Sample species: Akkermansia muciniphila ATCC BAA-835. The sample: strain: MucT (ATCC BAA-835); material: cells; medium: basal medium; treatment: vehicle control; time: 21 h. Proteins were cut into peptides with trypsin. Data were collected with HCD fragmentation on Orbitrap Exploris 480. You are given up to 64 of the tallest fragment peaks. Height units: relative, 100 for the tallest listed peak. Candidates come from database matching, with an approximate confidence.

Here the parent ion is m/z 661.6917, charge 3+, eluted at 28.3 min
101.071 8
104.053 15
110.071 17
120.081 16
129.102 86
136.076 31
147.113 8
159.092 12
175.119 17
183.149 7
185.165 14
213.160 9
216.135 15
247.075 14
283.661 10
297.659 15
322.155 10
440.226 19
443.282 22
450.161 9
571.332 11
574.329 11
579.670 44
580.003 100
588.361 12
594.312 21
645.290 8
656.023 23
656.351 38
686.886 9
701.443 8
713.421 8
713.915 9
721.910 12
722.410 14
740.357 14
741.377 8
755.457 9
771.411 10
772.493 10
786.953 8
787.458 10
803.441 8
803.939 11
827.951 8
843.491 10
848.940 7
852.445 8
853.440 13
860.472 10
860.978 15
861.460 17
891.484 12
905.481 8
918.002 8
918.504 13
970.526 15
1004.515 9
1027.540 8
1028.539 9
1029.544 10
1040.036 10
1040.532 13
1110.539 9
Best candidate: MDFFDRTGKIAIGSRLR
Conf.: 90%
Mods: none
Molecular formula: C87H143N27O24S
Error: +0.6 ppm
Bond coverage: 6 of 16
Protein match: Transcriptional regulator, MarR family with acetyltransferase activity (Amuc_0834, B2UQD2)
Taxon: Akkermansia muciniphila
Labelled peaks:
101.071 8 ?
104.053 15 M immonium
110.071 17 ?
120.081 16 F immonium
129.102 86 ?
136.076 31 ?
147.113 8 ?
159.092 12 ?
175.119 17 y1
183.149 7 ?
185.165 14 ?
213.160 9 ?
216.135 15 ?
247.075 14 b2
283.661 10 ?
297.659 15 ?
322.155 10 ?
440.226 19 ?
443.282 22 y8^2
450.161 9 ?
571.332 11 y5-NH3
574.329 11 ?
579.670 44 y15^3
580.003 100 ?
588.361 12 y5
594.312 21 ?
645.290 8 ?
656.023 23 precursor-NH3^3
656.351 38 ?
686.886 9 ?
701.443 8 y6
713.421 8 y13-NH3^2
713.915 9 ?
721.910 12 ?
722.410 14 ?
740.357 14 ?
741.377 8 ?
755.457 9 y7-NH3
771.411 10 ?
772.493 10 y7
786.953 8 y14-NH3^2
787.458 10 y14-NH3^2 13C
803.441 8 ?
803.939 11 ?
827.951 8 ?
843.491 10 ?
848.940 7 ?
852.445 8 ?
853.440 13 ?
860.472 10 y15-NH3^2
860.978 15 y15-NH3^2 13C
861.460 17 ?
891.484 12 ?
905.481 8 ?
918.002 8 y16-NH3^2
918.504 13 y16-NH3^2 13C
970.526 15 ?
1004.515 9 ?
1027.540 8 ?
1028.539 9 ?
1029.544 10 ?
1040.036 10 ?
1040.532 13 ?
1110.539 9 ?